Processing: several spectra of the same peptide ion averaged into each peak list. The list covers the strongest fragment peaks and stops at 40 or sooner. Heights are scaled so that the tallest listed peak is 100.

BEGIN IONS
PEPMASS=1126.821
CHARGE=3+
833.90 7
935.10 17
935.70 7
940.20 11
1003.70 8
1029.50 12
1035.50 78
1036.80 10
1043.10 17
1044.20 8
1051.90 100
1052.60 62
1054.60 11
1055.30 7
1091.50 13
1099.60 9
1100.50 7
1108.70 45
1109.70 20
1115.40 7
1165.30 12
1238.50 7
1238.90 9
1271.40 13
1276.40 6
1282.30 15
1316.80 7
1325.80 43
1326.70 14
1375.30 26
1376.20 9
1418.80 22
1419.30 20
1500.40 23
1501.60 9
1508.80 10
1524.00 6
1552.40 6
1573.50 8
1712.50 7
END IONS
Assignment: C(cam)DGPLSVSSFILPHRPDNDESC(cam)NSSEDESK [near certain, 99%]
Elemental formula: C137H212N40O56S2
Theoretical neutral mass: 3377.4412 Da
Intensity explained: 71%
Species: Rattus norvegicus
Residues whose order the peaks leave open: C1-D2, P4-L5, P16-D17, N18-D19, E20-S21, C22-D27, S29-K30
Marked peaks: 833.90 (b15++), 935.10 (y16++), 940.20 (b17++), 1003.70 (y17++), 1035.50 (y28+++), 1051.90 (y18++), 1054.60 (b19++), 1055.30 (y9), 1099.60 (y19-H2O++), 1108.70 (y19++), 1165.30 (y20++), 1238.90 (y21++), 1271.40 (y11), 1276.40 (b12), 1282.30 (y22++), 1316.80 (y23-H2O++), 1325.80 (y23++), 1375.30 (y24++), 1418.80 (y25++), 1500.40 (y13), 1501.60 (y13 M+1), 1508.80 (b27++), 1524.00 (y27++), 1552.40 (y28++), 1573.50 (b28++), 1712.50 (y15)

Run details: Organism of origin: Rattus norvegicus. Note that fragmentation was by CID. The fragment scans are low resolution (about ±0.5 m/z).